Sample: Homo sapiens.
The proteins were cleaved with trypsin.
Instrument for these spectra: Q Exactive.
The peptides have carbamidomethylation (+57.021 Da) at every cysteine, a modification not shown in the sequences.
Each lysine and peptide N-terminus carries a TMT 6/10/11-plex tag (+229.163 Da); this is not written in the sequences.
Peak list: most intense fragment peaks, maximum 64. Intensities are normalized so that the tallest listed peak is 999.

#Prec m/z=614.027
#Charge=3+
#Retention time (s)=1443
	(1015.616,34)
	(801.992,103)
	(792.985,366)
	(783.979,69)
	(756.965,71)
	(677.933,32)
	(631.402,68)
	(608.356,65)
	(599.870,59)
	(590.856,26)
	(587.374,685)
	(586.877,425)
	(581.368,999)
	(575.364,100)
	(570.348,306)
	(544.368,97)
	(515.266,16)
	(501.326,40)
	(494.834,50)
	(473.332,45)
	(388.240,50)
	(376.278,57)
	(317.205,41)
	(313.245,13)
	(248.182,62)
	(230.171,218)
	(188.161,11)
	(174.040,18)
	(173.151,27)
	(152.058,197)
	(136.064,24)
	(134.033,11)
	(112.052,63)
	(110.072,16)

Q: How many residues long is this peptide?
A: It has 11 residues.

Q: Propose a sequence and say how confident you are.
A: SALS[Phospho]PSKSPAK (prob. 99%)

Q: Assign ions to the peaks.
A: y1 = 376.278, y3 = 544.368, y4 = 631.402, y5(2+) = 494.834, y7(2+) = 586.877, b1 = 317.205, b2 = 388.240, b3 = 501.326, y9-H3PO4(2+) = 677.933, b4-H3PO4 = 570.348, b8-H3PO4(2+) = 599.870, a3 = 473.332, precursor-H3PO4(3+) = 581.368, precursor-NH3(3+) = 608.356, tag ion = 230.171

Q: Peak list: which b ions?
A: b1, b2 and b3.

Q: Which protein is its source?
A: RanBP2-like and GRIP domain-containing protein 4 (RGPD4, Q7Z3J3), residues 1298 to 1308 (not unique: other genes encoding it, 1).